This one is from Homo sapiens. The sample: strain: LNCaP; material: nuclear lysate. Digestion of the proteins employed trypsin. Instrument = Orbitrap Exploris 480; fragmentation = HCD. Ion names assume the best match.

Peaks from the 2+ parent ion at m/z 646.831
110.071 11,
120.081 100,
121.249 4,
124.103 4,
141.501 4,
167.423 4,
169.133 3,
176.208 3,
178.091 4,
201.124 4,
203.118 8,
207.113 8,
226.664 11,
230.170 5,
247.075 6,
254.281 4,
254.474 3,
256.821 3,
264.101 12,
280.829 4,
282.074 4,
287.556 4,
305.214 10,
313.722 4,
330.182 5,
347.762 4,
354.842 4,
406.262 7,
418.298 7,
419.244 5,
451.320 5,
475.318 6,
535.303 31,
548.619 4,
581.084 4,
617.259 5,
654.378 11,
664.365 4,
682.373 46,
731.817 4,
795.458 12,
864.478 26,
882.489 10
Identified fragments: 264.101 = y2+ +MN | 406.262 = b1+ +(tmtpro)-T | 535.303 = b2+ +E | 682.373 = b3+ +F | 795.458 = b4+ +L | 882.489 = b5+ +S | 247.075 = y2-NH3+ | 664.365 = b3-H2O+ | 864.478 = b5-H2O+ | 654.378 = a3+ | 201.124 = LS internal | 120.081 = Imm-F | 305.214 = whole tag
Rank 1: (tmtpro)-TEFLSFMN
Estimated confidence: secure
Molecular formula: C53[13C]7H90N10[15N]2O17S
Theoretical neutral mass: 1291.6443 Da
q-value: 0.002
From protein: Protein S100-A11 (S100A11, P31949)
Residues: 37-44
Specificity: one end was not made by the enzyme